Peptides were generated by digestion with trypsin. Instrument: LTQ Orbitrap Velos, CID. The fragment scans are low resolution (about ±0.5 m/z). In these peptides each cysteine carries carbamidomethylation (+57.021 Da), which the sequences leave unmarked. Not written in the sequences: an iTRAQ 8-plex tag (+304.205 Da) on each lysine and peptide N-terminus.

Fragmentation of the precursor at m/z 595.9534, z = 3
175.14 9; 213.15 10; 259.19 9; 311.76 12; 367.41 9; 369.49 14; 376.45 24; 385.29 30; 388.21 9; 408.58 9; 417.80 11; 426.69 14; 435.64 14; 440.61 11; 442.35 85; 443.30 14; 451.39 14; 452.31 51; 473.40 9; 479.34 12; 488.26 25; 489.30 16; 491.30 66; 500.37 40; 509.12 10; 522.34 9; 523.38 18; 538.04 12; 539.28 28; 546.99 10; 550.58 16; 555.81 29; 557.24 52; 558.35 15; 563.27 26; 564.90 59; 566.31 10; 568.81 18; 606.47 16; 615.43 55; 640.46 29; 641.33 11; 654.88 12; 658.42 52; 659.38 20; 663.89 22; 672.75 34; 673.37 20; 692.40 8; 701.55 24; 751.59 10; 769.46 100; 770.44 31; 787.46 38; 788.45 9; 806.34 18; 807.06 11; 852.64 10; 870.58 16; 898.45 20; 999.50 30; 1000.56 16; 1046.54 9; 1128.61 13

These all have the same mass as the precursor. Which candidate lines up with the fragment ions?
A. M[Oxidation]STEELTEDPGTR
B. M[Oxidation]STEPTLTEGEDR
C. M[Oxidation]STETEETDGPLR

C, namely M[Oxidation]STETEETDGPLR. Matched ions (b and y): 8 for A, 6 for B and 14 for C.

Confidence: high
Fragment assignments:
ion	m/z
y1	175.14
y3	385.29
y4	442.35
y4 isotope	443.30
b1	452.31
b6-H2O++	491.30
b6++	500.37
b2 or y5-H2O	539.28
b7-H2O++	555.81
y5	557.24
y5 isotope	558.35
b7++	564.90
b8-H2O++	606.47
b8++	615.43
b3	640.46
b3 isotope	641.33
y6	658.42
y6 isotope	659.38
b9-H2O++	663.89
b9++	672.75
b10-H2O++	692.40
b10++	701.55
b4	769.46
b4 isotope	770.44
y7	787.46
y7 isotope	788.45
b12++	806.34
b5	870.58
b6	999.50
b6 isotope	1000.56
b7 or y10-H2O	1128.61